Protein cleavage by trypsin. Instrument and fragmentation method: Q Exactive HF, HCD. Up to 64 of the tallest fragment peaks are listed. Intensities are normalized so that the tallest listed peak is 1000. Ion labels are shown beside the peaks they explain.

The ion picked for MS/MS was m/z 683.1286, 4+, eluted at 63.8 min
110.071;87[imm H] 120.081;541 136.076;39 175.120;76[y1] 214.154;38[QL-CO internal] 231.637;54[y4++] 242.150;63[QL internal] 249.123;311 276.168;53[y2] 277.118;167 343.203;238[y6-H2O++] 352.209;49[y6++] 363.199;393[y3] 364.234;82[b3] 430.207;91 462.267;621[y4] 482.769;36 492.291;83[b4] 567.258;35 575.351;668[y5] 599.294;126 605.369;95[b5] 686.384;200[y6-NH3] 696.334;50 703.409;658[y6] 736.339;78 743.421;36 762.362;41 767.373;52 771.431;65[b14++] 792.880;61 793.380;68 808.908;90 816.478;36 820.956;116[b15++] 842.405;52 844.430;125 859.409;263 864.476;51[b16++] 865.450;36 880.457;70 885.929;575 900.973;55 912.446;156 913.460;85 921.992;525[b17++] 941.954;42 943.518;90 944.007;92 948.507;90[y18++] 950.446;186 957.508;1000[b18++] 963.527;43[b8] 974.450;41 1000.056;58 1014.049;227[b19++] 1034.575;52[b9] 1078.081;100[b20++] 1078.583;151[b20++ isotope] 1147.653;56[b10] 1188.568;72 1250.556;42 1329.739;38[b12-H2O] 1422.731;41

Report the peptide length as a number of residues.
Residues: 25.

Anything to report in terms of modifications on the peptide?
None.

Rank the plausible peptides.
1. ILHQLTQEALSIHGVSDAIQLVSTR, secure, 99%

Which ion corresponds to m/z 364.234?
m/z 364.234 is assigned as b3, that is, the first 3 residues (ILH), charge 1+.

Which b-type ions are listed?
b3, b4, b5, b8, b9, b10, b14, b15, b16, b17, b18, b19 and b20.

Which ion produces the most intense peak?
Assignment for m/z 957.508: b18++, i.e. the first 18 residues (ILHQLTQEALSIHGVSDA), charge 2+.

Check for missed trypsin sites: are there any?
Missed sites: 0.